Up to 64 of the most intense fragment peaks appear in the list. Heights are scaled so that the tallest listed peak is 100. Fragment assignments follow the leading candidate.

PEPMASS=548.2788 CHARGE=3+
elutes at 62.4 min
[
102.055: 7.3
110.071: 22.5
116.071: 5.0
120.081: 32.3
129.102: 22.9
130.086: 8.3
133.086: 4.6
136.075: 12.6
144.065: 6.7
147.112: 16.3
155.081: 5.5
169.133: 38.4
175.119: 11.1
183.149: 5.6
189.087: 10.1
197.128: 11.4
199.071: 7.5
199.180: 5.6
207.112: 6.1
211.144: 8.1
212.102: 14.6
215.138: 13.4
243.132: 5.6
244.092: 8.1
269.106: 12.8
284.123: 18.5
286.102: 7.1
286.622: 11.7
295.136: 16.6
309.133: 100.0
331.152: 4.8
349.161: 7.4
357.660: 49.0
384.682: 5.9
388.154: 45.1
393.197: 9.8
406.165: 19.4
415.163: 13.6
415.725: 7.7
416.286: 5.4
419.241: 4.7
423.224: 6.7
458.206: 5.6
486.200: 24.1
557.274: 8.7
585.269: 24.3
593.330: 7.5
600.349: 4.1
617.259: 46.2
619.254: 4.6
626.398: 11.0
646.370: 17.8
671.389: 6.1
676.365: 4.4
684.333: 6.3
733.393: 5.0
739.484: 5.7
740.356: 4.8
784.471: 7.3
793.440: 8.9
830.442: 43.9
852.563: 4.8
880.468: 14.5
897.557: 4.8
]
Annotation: 147.112 -> y1, 416.286 -> y4, 676.365 -> y6, 733.393 -> y7, 830.442 -> y8, 415.725 -> y8^2, 269.106 -> b2, 406.165 -> b3, 617.259 -> b5, 309.133 -> b5^2, 357.660 -> b6^2, 129.102 -> y1-H2O, 130.086 -> y1-NH3, 388.154 -> b3-H2O, 155.081 -> internal PG, 169.133 -> internal PV-CO, 197.128 -> internal PV, 212.102 -> internal PN, 284.123 -> internal PGE, 349.161 -> internal HPN, 415.163 -> internal PGEM, 486.200 -> internal PGEMA, 585.269 -> internal PGEMAV, 102.055 -> immonium E, 110.071 -> immonium H
Top hit: HMHPNPVPGEMAVVK (prob. 0.99)
Mods: none | Calculated monoisotopic mass: 1641.8120 Da | Mass error: +1.6 ppm | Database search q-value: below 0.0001

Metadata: The biological source of the sample is Drosophila melanogaster. Digestion protease: trypsin. Fragmentation: HCD; instrument: Q Exactive.